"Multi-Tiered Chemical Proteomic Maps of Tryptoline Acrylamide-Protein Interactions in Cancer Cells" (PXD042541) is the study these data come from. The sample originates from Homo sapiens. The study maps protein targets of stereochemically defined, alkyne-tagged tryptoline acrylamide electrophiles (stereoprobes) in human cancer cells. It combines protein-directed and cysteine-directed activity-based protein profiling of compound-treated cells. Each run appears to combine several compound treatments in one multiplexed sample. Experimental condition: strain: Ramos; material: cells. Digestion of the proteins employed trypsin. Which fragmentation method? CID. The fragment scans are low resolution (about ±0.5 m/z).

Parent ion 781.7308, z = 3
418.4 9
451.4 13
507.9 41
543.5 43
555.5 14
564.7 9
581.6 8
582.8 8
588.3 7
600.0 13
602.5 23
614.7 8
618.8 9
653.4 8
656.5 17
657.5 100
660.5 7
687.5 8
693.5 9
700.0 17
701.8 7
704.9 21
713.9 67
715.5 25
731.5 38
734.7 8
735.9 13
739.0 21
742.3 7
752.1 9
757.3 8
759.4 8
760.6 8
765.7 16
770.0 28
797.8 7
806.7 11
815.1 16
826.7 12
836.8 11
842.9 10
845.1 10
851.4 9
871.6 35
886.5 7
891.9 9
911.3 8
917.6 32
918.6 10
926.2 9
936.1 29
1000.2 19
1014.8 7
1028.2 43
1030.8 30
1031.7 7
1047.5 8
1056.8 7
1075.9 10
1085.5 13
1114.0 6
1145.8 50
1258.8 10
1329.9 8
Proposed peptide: [TMTpro]-LHC[Carbamidomethyl]PSDALDLWEEQLGR - secure
Mods: a TMTpro tag on the N-terminus and carbamidomethylation on C3; Chemical formula: C96[13C]7H160N26[15N]2O32S; Theoretical neutral mass: 2342.1650 Da; Explained intensity: 58%; Backbone bonds with an ion: 13 of 16; Precursor neutral mass: 2342.171 Da
Annotated peaks: 657.5 -> b9(2+) | 713.9 -> b10(2+) | 1145.8 -> y9 | 543.5 -> b7(2+) | 507.9 -> b6(2+) | 731.5 -> y6 | 871.6 -> b12(2+) | 917.6 -> y7 | 1030.8 -> y8 | 936.1 -> b13(2+) | 715.5 -> b3 | 602.5 -> y5 | 1000.2 -> b14(2+) | 815.1 -> y14(2+) | 555.5 -> b2 | 600.0 -> b8(2+) | 1258.8 -> y10 | 918.6 -> y7 13C | 418.4 -> b1 | 687.5 -> a3 | 1329.9 -> y11 | 1031.7 -> y8 13C | 1056.8 -> b15(2+) | 1014.8 -> b6